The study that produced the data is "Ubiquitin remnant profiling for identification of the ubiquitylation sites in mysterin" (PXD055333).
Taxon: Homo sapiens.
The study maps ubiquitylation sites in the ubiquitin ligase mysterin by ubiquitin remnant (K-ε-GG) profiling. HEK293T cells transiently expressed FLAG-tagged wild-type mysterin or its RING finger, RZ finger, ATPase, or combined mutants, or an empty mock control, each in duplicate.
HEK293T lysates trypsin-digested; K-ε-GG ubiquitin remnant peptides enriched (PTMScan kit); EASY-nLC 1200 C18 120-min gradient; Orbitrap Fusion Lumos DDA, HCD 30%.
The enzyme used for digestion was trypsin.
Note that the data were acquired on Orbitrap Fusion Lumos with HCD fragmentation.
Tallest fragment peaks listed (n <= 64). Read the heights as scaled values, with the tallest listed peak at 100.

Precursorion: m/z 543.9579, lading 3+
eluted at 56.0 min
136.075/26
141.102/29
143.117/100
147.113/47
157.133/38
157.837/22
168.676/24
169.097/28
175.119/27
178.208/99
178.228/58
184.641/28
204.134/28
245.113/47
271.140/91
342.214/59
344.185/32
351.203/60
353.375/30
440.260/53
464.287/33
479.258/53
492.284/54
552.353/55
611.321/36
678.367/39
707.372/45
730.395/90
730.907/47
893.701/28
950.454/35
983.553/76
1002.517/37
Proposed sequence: VK(gg)PLQDQNELFGK (confidence 99%)
Molecular formula: C72H116N20O23 | Mass error: -0.2 ppm | Intensity explained: 23% | Cleavages seen: 8 of 12 | Protein match: Splicing factor 3A subunit 3 (SF3A3, Q12874) | Protein positions: 200-212 | Protein's organism: Homo sapiens
Interpreted peaks:
y1 147.11
y2 204.13
y3 351.20
y4 464.29
y6 707.37
y8 950.45
b2 342.21
b4 552.35